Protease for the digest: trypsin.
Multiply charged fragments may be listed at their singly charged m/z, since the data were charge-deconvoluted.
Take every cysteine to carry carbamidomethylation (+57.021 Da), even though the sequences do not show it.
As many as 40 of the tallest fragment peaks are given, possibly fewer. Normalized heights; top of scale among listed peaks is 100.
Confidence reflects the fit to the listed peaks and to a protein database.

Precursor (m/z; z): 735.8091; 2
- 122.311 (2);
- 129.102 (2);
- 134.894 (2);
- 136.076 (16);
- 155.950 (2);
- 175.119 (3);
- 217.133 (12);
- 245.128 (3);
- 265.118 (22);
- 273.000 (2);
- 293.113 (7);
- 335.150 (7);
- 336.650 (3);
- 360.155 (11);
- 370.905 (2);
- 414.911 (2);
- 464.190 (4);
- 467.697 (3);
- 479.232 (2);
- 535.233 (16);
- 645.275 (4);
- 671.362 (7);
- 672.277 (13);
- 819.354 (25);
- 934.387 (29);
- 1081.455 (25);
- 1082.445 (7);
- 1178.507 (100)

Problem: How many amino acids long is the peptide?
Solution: It has 11 residues.

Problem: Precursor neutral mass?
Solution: Neutral mass: 1469.604 Da; formula: (m/z − 1.00728) × 2.

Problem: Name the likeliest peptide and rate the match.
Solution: YEPFDFHAECR (near certain)

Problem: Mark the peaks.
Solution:
- y1, 175.119
- y2, 335.150
- y3, 464.190
- y4, 535.233
- y5²⁺, 336.650
- y6, 819.354
- y7, 934.387
- y7²⁺, 467.697
- y8, 1081.455
- y9, 1178.507
- b2, 293.113
- y10-H2O²⁺, 645.275
- a2, 265.118
- int. PF-CO, 217.133
- int. PF, 245.128
- int. PFD, 360.155
- imm(Y), 136.076

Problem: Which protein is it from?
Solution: Phosphatidylinositol-3-phosphatase SAC1 (LOC118277110, A0A9R0DFT6, Spodoptera frugiperda), residues 337 to 347; it is shared, with other genes numbering 2.

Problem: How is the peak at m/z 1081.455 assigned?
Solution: m/z: 1081.455 | Ion: y8 | Description: the last 8 residues (FDFHAECR), charge 1+

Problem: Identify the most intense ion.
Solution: The m/z 1178.507 peak is y9, meaning the last 9 residues (PFDFHAECR), charge 1+.

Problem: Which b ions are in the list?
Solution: b2.